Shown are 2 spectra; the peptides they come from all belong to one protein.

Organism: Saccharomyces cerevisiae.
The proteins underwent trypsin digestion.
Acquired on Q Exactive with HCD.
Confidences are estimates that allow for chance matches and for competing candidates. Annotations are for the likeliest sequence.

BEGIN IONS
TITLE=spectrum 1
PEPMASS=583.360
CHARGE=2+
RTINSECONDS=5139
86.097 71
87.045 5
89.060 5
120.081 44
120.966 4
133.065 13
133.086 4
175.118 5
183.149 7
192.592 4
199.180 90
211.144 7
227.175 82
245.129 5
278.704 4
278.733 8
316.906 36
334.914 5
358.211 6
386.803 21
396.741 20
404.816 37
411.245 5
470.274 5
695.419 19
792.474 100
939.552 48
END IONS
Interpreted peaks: 175.118 is y1, 695.419 is y5, 792.474 is y6, 396.741 is y6^2, 939.552 is y7, 470.274 is y7^2, 227.175 is b2, 199.180 is a2, 183.149 is int PL-CO, 211.144 is int PL, 245.129 is int FP, 358.211 is int LFP, 86.097 is L/I immonium, 120.081 is F immonium
Suggested sequence: ILFPLFFIR
Certainty: firm, 98%

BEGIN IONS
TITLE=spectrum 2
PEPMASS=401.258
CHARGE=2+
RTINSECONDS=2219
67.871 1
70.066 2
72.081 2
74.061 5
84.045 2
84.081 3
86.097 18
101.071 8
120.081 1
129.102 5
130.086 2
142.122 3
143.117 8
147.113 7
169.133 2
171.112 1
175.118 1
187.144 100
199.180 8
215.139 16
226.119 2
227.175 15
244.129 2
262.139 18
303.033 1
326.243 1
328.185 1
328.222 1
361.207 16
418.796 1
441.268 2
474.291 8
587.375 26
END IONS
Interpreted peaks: 147.113 is y1, 262.139 is y2, 361.207 is y3, 474.291 is y4, 587.375 is y5, 215.139 is b2, 328.222 is b3, 129.102 is y1-H2O, 130.086 is y1-NH3, 244.129 is y2-H2O, 74.061 is a1, 187.144 is a2, 199.180 is int IL-CO, 227.175 is int IL, 326.243 is int LLV, 328.185 is int LVD, 441.268 is int LLVD, 72.081 is V immonium, 84.081 is K-NH3 immonium, 86.097 is L/I immonium
Suggested sequence: TILLVDK
Certainty: firm, 99%

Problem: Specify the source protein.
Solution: N-alpha-acetyltransferase 35, NatC auxiliary subunit (MAK10, Q02197).

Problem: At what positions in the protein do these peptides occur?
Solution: TILLVDK (307-313), ILFPLFFIR (339-347).

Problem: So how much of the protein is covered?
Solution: A total of 16 of 733 residues (2%).